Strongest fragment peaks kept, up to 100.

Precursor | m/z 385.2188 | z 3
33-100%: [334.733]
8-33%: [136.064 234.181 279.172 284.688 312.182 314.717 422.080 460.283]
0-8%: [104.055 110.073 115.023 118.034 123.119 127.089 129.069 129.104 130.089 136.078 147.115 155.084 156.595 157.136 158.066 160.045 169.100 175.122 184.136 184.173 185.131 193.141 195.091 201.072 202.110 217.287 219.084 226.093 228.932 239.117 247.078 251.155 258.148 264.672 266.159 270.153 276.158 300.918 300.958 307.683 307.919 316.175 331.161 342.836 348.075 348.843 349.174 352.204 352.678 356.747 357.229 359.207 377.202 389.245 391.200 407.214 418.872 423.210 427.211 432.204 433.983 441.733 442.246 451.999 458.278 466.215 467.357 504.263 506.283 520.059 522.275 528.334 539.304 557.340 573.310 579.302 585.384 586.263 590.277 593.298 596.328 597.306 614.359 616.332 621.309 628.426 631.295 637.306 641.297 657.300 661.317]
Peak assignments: 147.115 y1; 276.158 y2; 389.245 y3; 460.283 y4; 557.340 y5; 279.172 y5 2+; 614.359 y6; 307.683 y6 2+; 251.155 b2; 352.204 b3; 597.306 b6; 504.263 b10 2+; 129.104 y1-H2O; 130.089 y1-NH3; 258.148 y2-H2O; 522.275 b5-H2O; 579.302 b6-H2O; 110.073 imm. H
Leading candidate: LHTTSGPAIEK (very likely, 90%)
PTMs: none; Elemental formula: C50H84N14O17; Monoisotopic mass: 1152.6139 Da; Intensity explained: 15%; Bonds covered: 8 of 10; Precursor neutral mass: 1152.635 Da; Stretches of unproven order: L1-H2, T4-S5

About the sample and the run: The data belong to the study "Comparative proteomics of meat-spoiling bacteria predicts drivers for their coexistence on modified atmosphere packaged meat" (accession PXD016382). Sample details: material: bacterial cells; medium: meat simulation medium; time: exponential growth phase. The proteins underwent trypsin digestion. Fragmentation by HCD; spectra measured on Q Exactive HF-X.